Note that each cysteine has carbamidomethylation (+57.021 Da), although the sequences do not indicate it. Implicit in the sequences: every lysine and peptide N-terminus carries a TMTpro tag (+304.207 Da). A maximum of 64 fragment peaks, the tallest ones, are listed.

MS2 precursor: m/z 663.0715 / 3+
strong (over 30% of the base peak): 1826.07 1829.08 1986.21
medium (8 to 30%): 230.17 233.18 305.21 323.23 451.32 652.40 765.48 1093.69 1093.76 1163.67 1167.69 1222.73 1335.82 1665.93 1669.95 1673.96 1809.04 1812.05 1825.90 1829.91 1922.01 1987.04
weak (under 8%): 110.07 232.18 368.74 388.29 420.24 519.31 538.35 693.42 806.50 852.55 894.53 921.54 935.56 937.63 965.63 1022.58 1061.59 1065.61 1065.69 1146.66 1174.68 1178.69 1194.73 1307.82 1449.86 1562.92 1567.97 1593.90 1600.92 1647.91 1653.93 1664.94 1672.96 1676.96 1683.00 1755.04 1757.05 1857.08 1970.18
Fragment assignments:
451.32 → y1
538.35 → y2
652.40 → y3
765.48 → y4
894.53 → y5
1022.58 → y6
1567.97 → y8
420.24 → b1
852.55 → b2
965.63 → b3
1093.69 → b4
1222.73 → b5
1335.82 → b6
1449.86 → b7
937.63 → a3
1065.69 → a4
1194.73 → a5
1307.82 → a6
305.21 → intact tag
Peptide: DKIQEINSK
Reliability: confident
Other contenders: none
Modifications: only the fixed ones; Chemical formula: C69[13C]21H154N16[15N]6O26; Calculated monoisotopic mass: 1986.1931 Da; Backbone bonds with an ion: 8 of 8

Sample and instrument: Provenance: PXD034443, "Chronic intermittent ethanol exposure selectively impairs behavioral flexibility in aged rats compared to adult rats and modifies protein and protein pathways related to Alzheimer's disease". The material is from Rattus norvegicus. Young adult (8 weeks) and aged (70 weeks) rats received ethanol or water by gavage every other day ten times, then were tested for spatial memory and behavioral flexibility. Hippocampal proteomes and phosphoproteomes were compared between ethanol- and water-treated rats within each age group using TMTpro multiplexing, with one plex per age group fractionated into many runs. The sample: material: hippocampus; time: aged (70 weeks old at start); tmt mix: ethanol gavage and water gavage rats; fraction: 6. Proteins were cut into peptides with trypsin. Data were collected on Q Exactive HF.